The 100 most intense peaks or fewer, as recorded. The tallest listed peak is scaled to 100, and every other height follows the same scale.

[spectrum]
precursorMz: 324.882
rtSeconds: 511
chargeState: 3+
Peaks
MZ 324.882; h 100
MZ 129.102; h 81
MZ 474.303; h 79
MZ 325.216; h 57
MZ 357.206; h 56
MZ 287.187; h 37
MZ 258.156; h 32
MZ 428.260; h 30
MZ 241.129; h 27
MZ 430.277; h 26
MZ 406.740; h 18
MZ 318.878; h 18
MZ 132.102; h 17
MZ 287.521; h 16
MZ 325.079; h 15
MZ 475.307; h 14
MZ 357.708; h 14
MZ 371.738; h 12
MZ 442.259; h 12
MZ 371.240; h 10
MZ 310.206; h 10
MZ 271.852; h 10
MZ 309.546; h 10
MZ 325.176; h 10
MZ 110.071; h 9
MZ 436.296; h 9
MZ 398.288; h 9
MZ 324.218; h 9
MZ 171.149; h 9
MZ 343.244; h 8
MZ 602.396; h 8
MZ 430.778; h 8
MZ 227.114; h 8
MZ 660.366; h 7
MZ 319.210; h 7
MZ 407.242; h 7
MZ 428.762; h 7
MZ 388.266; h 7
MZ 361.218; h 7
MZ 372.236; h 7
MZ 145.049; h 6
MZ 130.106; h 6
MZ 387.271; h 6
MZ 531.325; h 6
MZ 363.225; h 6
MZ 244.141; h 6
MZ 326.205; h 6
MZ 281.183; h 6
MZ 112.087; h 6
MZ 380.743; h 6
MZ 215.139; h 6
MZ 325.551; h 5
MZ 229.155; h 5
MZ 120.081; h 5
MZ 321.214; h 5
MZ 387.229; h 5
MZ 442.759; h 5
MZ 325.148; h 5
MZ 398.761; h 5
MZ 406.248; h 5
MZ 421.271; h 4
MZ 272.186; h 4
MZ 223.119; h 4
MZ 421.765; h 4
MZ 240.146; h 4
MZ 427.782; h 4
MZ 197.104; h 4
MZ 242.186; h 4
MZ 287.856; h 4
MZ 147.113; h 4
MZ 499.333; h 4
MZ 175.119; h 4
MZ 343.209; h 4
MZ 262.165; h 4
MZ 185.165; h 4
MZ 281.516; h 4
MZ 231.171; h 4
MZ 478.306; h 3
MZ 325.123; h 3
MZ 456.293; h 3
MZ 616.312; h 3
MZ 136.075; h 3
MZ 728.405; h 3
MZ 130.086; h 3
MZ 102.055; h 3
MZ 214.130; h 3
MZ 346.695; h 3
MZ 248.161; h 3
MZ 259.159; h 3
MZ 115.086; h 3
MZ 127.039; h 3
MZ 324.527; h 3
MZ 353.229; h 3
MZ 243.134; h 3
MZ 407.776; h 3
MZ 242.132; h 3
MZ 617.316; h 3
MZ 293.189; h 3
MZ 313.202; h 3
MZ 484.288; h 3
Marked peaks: y(1) at 132.102; y(2) at 231.171; y(3) at 387.271; y(4) at 474.303; y(5) at 602.396; y(7)^2+ at 436.296; b(2) at 258.156; b(3) at 371.240; b(4) at 499.333; b(6)^2+ at 371.738; b(7)^2+ at 421.271; y(4)-H2O at 456.293; y(5)-NH3^2+ at 293.189; y(7)-NH3^2+ at 427.782; b(2)-H2O at 240.146; b(2)-NH3 at 241.129; b(3)-H2O at 353.229; b(6)-NH3^2+ at 363.225; a(3) at 343.244; parent-H2O^3+ at 318.878; parent^3+ at 324.882; int SRV at 343.209; int KSR at 372.236; int RLK at 398.288; Imm-R-NH3 at 112.087; b(2)-NH3 isotope at 242.132; b(2) isotope at 259.159; parent-H2O^3+ isotope at 319.210; y(4) isotope at 475.307
Top hit: TRLKSRVL
Conf.: 0.98
Elemental formula: C42H81N15O11
Explained intensity: 38%
Backbone bonds with an ion: 7 of 7
Source protein: Hepatoma-derived growth factor-related protein 2 (HDGFL2, Q7Z4V5)
Residues: 544-551
Organism: Homo sapiens
Observed mass: 971.624 Da

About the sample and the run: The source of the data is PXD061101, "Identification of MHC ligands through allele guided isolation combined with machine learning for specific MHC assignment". This sample is of Homo sapiens origin. The study tests how the acetonitrile concentration used to elute MHC class I ligands from C18 cartridges changes which ligands are recovered, including modified peptides and allele-specific ligands. Immunoprecipitated MHC eluates from one cell line lysate were split and eluted with 5%, 20%, 35%, 50% acetonitrile or a sequential mix. The data also support a new MHC class I ligand prediction algorithm. Conditions of this sample: strain: LP-1; material: cell line MHC class I immunopeptides; extract: 20% acetonitrile C18 elution. Protease digestion: not performed. Spectra were recorded on Q Exactive using HCD fragmentation.